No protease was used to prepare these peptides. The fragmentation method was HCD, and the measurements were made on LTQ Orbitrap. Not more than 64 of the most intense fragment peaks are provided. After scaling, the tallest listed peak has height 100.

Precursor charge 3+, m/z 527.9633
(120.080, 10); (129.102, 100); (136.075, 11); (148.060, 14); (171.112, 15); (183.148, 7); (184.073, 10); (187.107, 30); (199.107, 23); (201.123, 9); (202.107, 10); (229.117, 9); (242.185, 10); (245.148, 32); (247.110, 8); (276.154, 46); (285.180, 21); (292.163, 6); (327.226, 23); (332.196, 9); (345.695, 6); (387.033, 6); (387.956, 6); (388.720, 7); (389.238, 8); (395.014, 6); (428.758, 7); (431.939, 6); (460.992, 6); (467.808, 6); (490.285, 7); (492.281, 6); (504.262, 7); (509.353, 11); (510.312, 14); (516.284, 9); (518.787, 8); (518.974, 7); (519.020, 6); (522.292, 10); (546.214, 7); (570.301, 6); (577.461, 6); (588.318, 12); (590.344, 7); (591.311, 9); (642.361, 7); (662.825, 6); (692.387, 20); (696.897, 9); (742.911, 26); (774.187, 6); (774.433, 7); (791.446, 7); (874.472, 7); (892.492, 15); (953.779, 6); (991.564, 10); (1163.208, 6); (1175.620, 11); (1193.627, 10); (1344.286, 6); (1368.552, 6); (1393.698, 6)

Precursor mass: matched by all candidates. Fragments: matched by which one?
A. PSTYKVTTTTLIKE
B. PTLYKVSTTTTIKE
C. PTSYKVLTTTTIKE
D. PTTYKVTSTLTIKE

(D)
Looking at matched b and y ions, we get 5 for A, 10 for B, 10 for C and 12 for D.

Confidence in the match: firm, 99%
Labelled peaks: 276.15 y2; 742.91 y13(2+); 199.11 b2; 692.39 y12(2+); 171.11 a2; 892.49 y8; 148.06 y1; 588.32 b11-H2O(2+); 136.08 immonium Y; 1175.62 b11-H2O; 991.56 y9; 1193.63 b11; 591.31 b5; 389.24 y3; 791.45 prec(2+); 490.29 y4; 345.70 b6(2+); 492.28 internal TYKV